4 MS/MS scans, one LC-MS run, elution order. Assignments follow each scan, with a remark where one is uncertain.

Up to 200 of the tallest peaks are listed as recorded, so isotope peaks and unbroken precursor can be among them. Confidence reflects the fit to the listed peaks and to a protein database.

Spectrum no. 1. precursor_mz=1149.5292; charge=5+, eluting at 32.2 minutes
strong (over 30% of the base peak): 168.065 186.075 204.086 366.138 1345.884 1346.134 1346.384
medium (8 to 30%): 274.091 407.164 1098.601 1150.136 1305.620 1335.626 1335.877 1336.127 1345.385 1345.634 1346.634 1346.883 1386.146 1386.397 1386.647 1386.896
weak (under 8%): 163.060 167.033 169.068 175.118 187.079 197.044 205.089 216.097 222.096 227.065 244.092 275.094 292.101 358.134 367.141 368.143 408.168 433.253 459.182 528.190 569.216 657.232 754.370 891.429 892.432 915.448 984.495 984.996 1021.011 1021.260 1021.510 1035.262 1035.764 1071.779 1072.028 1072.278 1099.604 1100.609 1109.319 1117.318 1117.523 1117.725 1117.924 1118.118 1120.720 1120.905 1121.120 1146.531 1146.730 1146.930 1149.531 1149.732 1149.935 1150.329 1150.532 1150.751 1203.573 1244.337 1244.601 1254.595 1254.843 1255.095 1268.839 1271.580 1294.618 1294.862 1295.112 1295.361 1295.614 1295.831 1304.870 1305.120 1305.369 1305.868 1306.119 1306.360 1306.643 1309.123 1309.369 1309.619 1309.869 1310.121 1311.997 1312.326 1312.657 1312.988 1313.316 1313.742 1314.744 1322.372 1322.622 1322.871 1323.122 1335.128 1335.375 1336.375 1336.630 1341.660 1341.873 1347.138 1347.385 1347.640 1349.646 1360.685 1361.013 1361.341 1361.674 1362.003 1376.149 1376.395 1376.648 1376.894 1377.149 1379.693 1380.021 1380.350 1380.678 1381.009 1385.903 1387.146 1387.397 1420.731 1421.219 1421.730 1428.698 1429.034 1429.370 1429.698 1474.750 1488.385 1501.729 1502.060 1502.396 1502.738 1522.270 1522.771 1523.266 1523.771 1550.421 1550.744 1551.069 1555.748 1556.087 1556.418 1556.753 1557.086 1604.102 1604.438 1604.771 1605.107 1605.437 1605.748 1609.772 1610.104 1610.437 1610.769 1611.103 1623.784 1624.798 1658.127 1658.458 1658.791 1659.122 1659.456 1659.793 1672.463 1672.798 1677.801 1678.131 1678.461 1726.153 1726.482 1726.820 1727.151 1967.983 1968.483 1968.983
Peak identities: 175.118 is y(1) +R, 1098.601 is y(9), 1420.731 is y(27)++, 244.092 is b(2) +DQ, 358.134 is b(3) +N, 459.182 is b(4) +T, 754.370 is b(7) +PVV, 891.429 is b(8) +H, 227.065 is b(2)-NH3, 216.097 is a(2), 168.065 is ox HexNAc-2H2O, 186.075 is ox HexNAc-H2O, 204.086 is ox HexNAc, 366.138 is ox HexHexNAc, 528.190 is ox Hex2HexNAc, 1311.997 is Y1+++, 1360.685 is Y1+Fuc+++, 1379.693 is Y2+++, 1149.531 is prec^5, 433.253 is internal PVVH, 169.068 is ox HexNAc-2H2O 13C, 187.079 is ox HexNAc-H2O 13C, 205.089 is ox HexNAc 13C, 367.141 is ox HexHexNAc 13C, 368.143 is ox HexHexNAc 13C2, 892.432 is b(8) 13C, 1099.604 is y(9) 13C, 1100.609 is y(9) 13C2, 1149.732 is prec^5 13C, 1149.935 is prec^5 13C2, 1150.136 is prec^5 13C3, 1312.326 is Y1+++ 13C, 1312.657 is Y1+++ 13C2, 1312.988 is Y1+++ 13C3, 1361.013 is Y1+Fuc+++ 13C, 1361.341 is Y1+Fuc+++ 13C2, 1361.674 is Y1+Fuc+++ 13C3, 1380.021 is Y2+++ 13C, 1380.350 is Y2+++ 13C2, 1380.678 is Y2+++ 13C3
Sequence: DQNTPVVHPPPTPGSC[Carbamidomethyl]GHGGVVNISKPSVVQLNWR, glycosylated (about 2013 Da of glycan, composition uncertain), 0.90

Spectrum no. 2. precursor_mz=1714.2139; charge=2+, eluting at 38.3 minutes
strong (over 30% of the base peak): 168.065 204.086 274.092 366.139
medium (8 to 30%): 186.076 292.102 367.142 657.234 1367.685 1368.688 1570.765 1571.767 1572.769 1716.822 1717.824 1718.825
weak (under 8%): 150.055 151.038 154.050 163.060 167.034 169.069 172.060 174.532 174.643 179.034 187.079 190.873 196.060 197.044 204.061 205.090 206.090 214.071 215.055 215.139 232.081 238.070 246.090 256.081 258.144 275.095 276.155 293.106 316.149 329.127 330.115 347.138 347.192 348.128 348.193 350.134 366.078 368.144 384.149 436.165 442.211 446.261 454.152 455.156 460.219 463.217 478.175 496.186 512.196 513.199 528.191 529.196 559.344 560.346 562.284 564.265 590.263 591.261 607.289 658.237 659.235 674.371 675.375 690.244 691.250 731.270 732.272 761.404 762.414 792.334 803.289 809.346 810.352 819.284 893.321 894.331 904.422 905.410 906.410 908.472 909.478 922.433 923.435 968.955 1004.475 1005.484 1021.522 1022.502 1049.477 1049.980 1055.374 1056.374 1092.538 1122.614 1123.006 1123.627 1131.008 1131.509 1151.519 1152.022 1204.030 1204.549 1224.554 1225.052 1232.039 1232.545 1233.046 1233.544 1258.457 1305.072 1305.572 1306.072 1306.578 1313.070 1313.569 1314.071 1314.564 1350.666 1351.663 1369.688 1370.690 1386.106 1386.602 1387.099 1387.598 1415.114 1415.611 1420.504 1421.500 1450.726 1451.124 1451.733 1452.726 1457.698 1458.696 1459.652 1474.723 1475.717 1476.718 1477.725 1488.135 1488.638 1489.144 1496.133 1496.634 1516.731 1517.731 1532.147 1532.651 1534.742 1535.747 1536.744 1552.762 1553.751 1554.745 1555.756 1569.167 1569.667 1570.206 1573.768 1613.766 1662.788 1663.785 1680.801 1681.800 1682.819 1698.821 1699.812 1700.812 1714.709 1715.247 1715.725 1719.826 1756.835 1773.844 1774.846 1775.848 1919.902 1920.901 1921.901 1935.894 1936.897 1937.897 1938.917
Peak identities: 276.155 is y(2) +EK, 347.192 is y(3) +A, 446.261 is y(4) +V, 559.344 is y(5) +L, 674.371 is y(6) +D, 761.404 is y(7) +S, 908.472 is y(8) +F, 246.090 is b(2) +NM, 347.138 is b(3) +T, 607.289 is b(5) +LF, 922.433 is b(8) +SDL, 258.144 is y(2)-H2O, 329.127 is b(3)-H2O, 442.211 is b(4)-H2O, 905.410 is b(8)-NH3, 168.065 is ox HexNAc-2H2O, 186.076 is ox HexNAc-H2O, 204.086 is ox HexNAc, 274.092 is ox NeuAc-H2O, 292.102 is ox NeuAc, 366.139 is ox HexHexNAc, 512.196 is ox HexHexNAcFuc, 528.191 is ox Hex2HexNAc, 657.234 is ox HexHexNAcNeuAc, 1367.685 is Y0, 1570.765 is Y1, 1716.822 is Y1+Fuc, 1773.844 is Y2, 1919.902 is Y2+Fuc, 1935.894 is Y3, 215.139 is internal TL, 316.149 is internal SDL, 348.193 is internal LFS, 350.134 is internal FSD, 463.217 is internal LFSD, 169.069 is ox HexNAc-2H2O 13C, 187.079 is ox HexNAc-H2O 13C, 205.090 is ox HexNAc 13C, 275.095 is ox NeuAc-H2O 13C, 293.106 is ox NeuAc 13C, 367.142 is ox HexHexNAc 13C, 368.144 is ox HexHexNAc 13C2, 513.199 is ox HexHexNAcFuc 13C, 529.196 is ox Hex2HexNAc 13C, 560.346 is y(5) 13C, 658.237 is ox HexHexNAcNeuAc 13C, 659.235 is ox HexHexNAcNeuAc 13C2, 675.375 is y(6) 13C, 762.414 is y(7) 13C, 906.410 is b(8)-NH3 13C, 909.478 is y(8) 13C, 923.435 is b(8) 13C, 1368.688 is Y0 13C, 1369.688 is Y0 13C2, 1370.690 is Y0 13C3, 1571.767 is Y1 13C, 1572.769 is Y1 13C2, 1573.768 is Y1 13C3, 1717.824 is Y1+Fuc 13C, 1718.825 is Y1+Fuc 13C2, 1719.826 is Y1+Fuc 13C3, 1774.846 is Y2 13C, 1775.848 is Y2 13C2, 1920.901 is Y2+Fuc 13C, 1921.901 is Y2+Fuc 13C2, 1936.897 is Y3 13C, 1937.897 is Y3 13C2
Sequence: N[Glycan:HexNAc4Hex5Fuc1NeuAc1]MTLFSDLVAEK, 0.90
Explained intensity: 78% | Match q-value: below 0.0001

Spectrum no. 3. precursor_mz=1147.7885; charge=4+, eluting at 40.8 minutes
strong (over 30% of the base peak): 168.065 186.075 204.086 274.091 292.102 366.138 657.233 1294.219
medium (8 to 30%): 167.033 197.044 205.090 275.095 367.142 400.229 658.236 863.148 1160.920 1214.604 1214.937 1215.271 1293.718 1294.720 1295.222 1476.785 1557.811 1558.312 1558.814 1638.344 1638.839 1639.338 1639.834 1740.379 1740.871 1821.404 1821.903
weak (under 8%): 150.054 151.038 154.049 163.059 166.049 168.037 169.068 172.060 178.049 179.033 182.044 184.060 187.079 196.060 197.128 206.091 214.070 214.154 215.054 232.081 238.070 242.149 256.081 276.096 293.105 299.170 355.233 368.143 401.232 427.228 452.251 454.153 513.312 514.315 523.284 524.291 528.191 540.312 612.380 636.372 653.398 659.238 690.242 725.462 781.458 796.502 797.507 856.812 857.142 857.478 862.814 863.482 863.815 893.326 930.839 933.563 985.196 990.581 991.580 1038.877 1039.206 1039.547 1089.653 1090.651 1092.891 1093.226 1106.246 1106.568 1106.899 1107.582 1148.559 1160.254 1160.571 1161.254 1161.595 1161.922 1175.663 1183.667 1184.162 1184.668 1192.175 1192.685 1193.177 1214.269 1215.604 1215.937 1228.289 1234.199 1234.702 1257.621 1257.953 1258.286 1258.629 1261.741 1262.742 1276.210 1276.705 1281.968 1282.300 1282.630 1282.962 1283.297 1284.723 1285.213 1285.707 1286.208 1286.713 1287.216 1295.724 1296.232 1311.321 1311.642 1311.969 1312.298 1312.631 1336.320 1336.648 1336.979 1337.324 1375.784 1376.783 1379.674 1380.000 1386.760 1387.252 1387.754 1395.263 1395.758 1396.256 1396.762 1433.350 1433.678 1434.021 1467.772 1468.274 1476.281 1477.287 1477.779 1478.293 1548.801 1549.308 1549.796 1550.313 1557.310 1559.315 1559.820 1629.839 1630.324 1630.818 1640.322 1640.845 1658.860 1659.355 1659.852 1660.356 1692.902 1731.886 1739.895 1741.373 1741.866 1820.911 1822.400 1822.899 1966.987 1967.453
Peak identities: 400.229 is y(4), 513.312 is y(5) +L, 612.380 is y(6) +V, 725.462 is y(7) +L, 796.502 is y(8) +A, 933.563 is y(9) +H, 990.581 is y(10) +G, 1089.653 is y(11) +V, 1261.741 is y(13) +TA, 1375.784 is y(14) +N, 242.149 is b(2) +QL, 355.233 is b(3) +I, 540.312 is b(5) +NA, 653.398 is b(6) +L, 781.458 is b(7) +Q, 452.251 is b(4)-NH3, 523.284 is b(5)-NH3, 636.372 is b(6)-NH3, 214.154 is a(2), 168.065 is ox HexNAc-2H2O, 186.075 is ox HexNAc-H2O, 204.086 is ox HexNAc, 274.091 is ox NeuAc-H2O, 292.102 is ox NeuAc, 366.138 is ox HexHexNAc, 528.191 is ox Hex2HexNAc, 657.233 is ox HexHexNAcNeuAc, 862.814 is Y1+++, 1192.175 is Y0++, 1293.718 is Y1++, 1395.263 is Y2++, 1476.281 is Y3++, 1557.310 is Y4++, 1638.344 is Y5++, 299.170 is internal INA, 427.228 is internal NALQ, 169.068 is ox HexNAc-2H2O 13C, 187.079 is ox HexNAc-H2O 13C, 205.090 is ox HexNAc 13C, 206.091 is ox HexNAc 13C2, 275.095 is ox NeuAc-H2O 13C, 276.096 is ox NeuAc-H2O 13C2, 293.105 is ox NeuAc 13C, 367.142 is ox HexHexNAc 13C, 368.143 is ox HexHexNAc 13C2, 401.232 is y(4) 13C, 514.315 is y(5) 13C, 524.291 is b(5)-NH3 13C, 658.236 is ox HexHexNAcNeuAc 13C, 659.238 is ox HexHexNAcNeuAc 13C2, 797.507 is y(8) 13C, 863.148 is Y1+++ 13C, 863.482 is Y1+++ 13C2, 863.815 is Y1+++ 13C3, 991.580 is y(10) 13C, 1090.651 is y(11) 13C, 1192.685 is Y0++ 13C, 1193.177 is Y0++ 13C2, 1262.742 is y(13) 13C, 1294.219 is Y1++ 13C, 1294.720 is Y1++ 13C2, 1295.222 is Y1++ 13C3, 1376.783 is y(14) 13C, 1395.758 is Y2++ 13C, 1396.256 is Y2++ 13C2, 1396.762 is Y2++ 13C3, 1476.785 is Y3++ 13C, 1477.287 is Y3++ 13C2, 1477.779 is Y3++ 13C3, 1557.811 is Y4++ 13C, 1558.312 is Y4++ 13C2, 1558.814 is Y4++ 13C3, 1638.839 is Y5++ 13C, 1639.338 is Y5++ 13C2, 1639.834 is Y5++ 13C3
Sequence: QLINALQIN[Glycan:HexNAc4Hex5NeuAc2]NTAVGHALVLPAGR, 0.90
Explained intensity: 66% | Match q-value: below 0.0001

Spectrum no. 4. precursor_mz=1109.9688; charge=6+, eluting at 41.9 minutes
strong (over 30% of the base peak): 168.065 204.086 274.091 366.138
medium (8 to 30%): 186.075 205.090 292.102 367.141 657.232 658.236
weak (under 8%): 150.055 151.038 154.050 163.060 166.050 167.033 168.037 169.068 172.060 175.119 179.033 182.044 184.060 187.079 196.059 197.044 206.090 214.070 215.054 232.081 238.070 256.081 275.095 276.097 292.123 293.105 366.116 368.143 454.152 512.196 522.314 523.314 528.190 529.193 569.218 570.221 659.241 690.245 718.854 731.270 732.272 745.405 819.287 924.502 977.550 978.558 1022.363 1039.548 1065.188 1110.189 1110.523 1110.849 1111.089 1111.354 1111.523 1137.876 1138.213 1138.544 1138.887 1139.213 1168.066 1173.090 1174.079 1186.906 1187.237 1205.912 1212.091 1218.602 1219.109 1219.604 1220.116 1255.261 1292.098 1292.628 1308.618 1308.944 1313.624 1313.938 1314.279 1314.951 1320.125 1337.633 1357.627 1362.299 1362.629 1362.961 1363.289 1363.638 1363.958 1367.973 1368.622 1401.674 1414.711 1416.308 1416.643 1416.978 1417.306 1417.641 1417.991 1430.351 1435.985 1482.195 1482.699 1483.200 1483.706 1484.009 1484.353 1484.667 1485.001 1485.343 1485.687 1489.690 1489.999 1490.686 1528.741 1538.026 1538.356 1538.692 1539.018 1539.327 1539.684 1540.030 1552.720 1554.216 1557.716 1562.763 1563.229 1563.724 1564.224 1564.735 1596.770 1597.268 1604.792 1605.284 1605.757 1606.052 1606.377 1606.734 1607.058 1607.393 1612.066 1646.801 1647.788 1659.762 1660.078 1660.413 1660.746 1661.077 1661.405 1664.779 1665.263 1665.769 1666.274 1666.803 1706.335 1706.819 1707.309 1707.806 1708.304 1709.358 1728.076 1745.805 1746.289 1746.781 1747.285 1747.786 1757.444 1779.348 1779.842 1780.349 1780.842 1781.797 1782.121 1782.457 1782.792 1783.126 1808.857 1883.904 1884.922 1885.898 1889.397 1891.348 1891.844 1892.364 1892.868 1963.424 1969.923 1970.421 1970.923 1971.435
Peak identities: nothing assigned
Sequence: no reliable match

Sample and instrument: The digesting enzyme was trypsin. Frag. method: HCD.